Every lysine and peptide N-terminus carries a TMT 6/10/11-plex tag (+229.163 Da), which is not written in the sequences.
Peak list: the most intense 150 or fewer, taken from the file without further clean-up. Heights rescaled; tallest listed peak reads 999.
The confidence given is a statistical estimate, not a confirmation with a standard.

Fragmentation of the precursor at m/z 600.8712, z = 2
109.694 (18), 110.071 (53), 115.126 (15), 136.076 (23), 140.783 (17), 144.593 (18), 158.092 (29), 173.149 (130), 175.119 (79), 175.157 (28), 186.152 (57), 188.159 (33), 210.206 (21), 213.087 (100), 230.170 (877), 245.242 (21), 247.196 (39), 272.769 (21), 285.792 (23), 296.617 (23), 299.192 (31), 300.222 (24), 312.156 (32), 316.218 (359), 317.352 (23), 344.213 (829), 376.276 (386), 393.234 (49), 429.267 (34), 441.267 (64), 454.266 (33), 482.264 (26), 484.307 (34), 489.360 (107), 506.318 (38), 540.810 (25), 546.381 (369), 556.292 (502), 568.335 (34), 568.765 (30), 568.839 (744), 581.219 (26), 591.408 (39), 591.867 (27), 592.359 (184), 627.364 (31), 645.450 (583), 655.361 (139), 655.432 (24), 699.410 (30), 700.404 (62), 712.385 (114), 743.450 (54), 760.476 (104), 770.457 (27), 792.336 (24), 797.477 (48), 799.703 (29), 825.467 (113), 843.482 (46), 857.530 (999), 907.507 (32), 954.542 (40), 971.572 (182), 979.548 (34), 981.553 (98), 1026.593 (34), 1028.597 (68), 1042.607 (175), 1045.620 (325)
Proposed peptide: NPDVGLK
Assignment confidence: very high
Alternative assignments: none close
Modified residues: only the fixed ones; Molecular formula: C48[13C]8H95N11[15N]2O15; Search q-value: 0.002; Species: Canis lupus; Observed mass: 1199.728 Da
Labelled peaks: 213.087 = internal-PD, 230.170 = tag ion, 312.156 = internal-PDV, 316.218 = a1, 344.213 = b1, 376.276 = y1, 429.267 = y6^2, 441.267 = b2, 482.264 = internal-PDVGL, 489.360 = y2, 546.381 = y3, 556.292 = b3, 591.867 = p-H2O^2, 592.359 = p-NH3^2, 627.364 = a4, 645.450 = y4, 655.361 = b4, 712.385 = b5, 743.450 = y5-NH3, 760.476 = y5, 797.477 = a6, 825.467 = b6, 857.530 = y6

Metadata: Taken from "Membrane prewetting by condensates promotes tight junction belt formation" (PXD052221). Species of origin: Canis lupus familiaris. Sample conditions: strain: MDCK-II. Proteins were digested with trypsin. What were the spectra measured on? Orbitrap Fusion Lumos.